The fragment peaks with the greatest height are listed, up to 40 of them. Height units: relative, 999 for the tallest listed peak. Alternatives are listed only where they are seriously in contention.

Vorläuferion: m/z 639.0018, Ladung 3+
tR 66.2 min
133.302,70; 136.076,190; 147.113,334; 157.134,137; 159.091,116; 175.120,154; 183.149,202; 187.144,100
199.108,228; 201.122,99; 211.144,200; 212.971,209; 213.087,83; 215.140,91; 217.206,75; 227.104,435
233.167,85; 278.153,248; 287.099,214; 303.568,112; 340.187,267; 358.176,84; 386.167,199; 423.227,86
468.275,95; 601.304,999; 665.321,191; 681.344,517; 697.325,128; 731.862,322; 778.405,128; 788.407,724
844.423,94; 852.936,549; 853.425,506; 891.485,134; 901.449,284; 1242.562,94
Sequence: LPELTPAERDDLSSIMK (fairly high)
Theoretical neutral mass: 1913.9768 Da; Precursor error: +3.5 ppm; Share of listed intensity explained: 65%; Bonds covered: 7 of 16; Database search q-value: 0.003; Source protein: Galactose-1-phosphate uridylyltransferase (GALT, A0AAF6DM13); Protein's organism: Bos taurus; Measured neutral mass: 1913.984 Da; Stretches of unproven order: P6-I15
Annotated peaks:
ion	m/z
y1	147.113
a2	183.149
int LT-28	187.144
int TP	199.108
int LS	201.122
b2	211.144
int LT	215.140
int PE	227.104
y2	278.153
b3	340.187
y16(3+)	601.304
y12(2+)	681.344
y13(2+)	731.862
y14(2+)	788.407
y15-17(2+)	844.423
y15(2+)	852.936
y16(2+)	901.449

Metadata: The sample was obtained from Bos taurus. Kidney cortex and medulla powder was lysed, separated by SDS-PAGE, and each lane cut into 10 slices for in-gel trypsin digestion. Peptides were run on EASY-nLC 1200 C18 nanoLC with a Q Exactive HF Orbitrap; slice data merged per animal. Experimental condition: strain: German Holstein; material: kidney cortex and medulla; medium: total mixed ration, 15% crude protein. Peptides were produced with trypsin as the protease. Source instrument: Q Exactive HF.